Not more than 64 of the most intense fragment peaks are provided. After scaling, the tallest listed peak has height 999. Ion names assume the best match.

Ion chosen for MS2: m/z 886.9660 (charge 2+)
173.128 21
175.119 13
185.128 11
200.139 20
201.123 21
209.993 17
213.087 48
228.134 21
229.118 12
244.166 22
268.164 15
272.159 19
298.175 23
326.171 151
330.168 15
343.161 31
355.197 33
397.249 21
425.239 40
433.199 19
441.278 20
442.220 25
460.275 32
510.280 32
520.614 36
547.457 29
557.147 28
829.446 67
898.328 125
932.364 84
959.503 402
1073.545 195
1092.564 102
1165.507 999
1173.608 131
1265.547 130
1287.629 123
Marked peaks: y4 460.28, y9 959.50, y10 1073.55, y12 1287.63, b2 201.12, b3 272.16, b4-H2O 355.20, a2 173.13, a3 244.17, int(TLD) 330.17
Ranked matches:
#1 SIATLDVNPDSTVAELK - probable
Mods: none
Chemical formula: C76H129N19O29
Theoretical neutral mass: 1771.9204 Da
From protein: Ubiquitin-like domain-containing protein (CHLRE_14g615050v5, A0A2K3CXI8)
Position in protein: 12-28
Taxon: Chlamydomonas reinhardtii

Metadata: In terms of species, the sample is from Chlamydomonas reinhardtii. Recorded for this sample: material: cells, membrane-enriched pellet; treatment: control (UV-B blocked); time: 16 h; medium: High Salt Medium. The enzyme used for digestion was trypsin. Source instrument: Q Exactive HF.